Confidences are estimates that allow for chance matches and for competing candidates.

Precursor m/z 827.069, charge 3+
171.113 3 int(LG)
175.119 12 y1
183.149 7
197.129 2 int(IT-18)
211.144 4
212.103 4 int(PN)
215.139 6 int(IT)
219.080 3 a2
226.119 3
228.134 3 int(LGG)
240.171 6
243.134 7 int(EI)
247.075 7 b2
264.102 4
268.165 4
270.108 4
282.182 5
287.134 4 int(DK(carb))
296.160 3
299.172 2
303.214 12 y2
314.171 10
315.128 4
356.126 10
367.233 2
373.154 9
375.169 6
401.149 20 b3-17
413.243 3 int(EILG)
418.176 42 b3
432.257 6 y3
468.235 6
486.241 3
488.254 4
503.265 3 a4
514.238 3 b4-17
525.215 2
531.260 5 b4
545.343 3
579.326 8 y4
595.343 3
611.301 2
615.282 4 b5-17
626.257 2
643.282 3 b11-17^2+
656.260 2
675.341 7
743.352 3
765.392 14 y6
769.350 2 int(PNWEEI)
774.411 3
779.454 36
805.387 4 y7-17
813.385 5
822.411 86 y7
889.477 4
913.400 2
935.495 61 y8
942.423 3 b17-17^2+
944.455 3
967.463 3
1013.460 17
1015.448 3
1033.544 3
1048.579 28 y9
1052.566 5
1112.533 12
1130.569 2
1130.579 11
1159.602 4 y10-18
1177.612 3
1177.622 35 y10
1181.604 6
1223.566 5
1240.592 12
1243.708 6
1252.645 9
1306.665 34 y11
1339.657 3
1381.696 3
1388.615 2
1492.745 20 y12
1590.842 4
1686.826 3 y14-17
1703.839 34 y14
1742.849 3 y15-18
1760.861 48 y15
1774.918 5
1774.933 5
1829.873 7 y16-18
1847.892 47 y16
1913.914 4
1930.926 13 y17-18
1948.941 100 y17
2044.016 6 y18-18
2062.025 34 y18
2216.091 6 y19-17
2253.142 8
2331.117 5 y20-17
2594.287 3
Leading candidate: MDK(carb)ITSGPNWEEILGGEFEKR
Match confidence: very likely, 90%
Modified residues: carbamylation on K3 | Elemental formula: C108H167N29O36S | Monoisotopic mass: 2478.1849 Da | Matched intensity: 71% | Cleavages seen: 17 of 20 | Protein: nitrate reductase (quinone) (narH, A0A144I235) | Position in protein: 134-154 | Order taken from the database: M1-D2, P8-N9, G16-E17

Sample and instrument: The sample was taken from Enterobacter cloacae. Experimental condition: strain: ATCC 23355; material: cell lysate; extract: streptavidin enrichment of click-labelled proteins. The peptides result from digestion with trypsin. Instrument for these spectra: Q Exactive Plus. Fragment m/z values are singly charged equivalents where a charge could be assigned, and as recorded otherwise.